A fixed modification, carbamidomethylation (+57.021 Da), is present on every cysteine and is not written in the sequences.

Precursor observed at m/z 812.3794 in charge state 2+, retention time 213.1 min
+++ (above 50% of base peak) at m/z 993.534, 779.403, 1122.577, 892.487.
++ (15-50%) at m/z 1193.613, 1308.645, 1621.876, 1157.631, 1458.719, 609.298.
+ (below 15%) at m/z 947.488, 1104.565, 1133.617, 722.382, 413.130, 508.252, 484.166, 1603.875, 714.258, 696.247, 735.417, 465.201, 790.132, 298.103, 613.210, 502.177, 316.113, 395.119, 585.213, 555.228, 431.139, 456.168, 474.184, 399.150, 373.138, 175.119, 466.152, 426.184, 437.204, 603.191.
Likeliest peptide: EGEDAETLGLTGFER
Probability: 0.99
Formula: C68H106N18O28; Theoretical neutral mass: 1622.7424 Da; Error: +1.1 ppm; Share of listed intensity explained: 78%; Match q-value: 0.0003
Fragment matches: 175.119 [y1], 298.103 [b3-H2O], 316.113 [b3], 373.138 [GEDA internal], 413.130 [b4-H2O], 431.139 [b4], 474.184 [a5], 484.166 [b5-H2O], 502.177 [b5], 508.252 [y4], 609.298 [y5], 613.210 [b6-H2O], 714.258 [b7-H2O], 722.382 [y6], 779.403 [y7], 892.487 [y8], 993.534 [y9], 1104.565 [y10-H2O], 1122.577 [y10], 1193.613 [y11], 1308.645 [y12]

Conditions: The sample was sourced from Physcomitrium patens. Digestion enzyme: trypsin. The instrument in this experiment was LTQ Orbitrap Velos.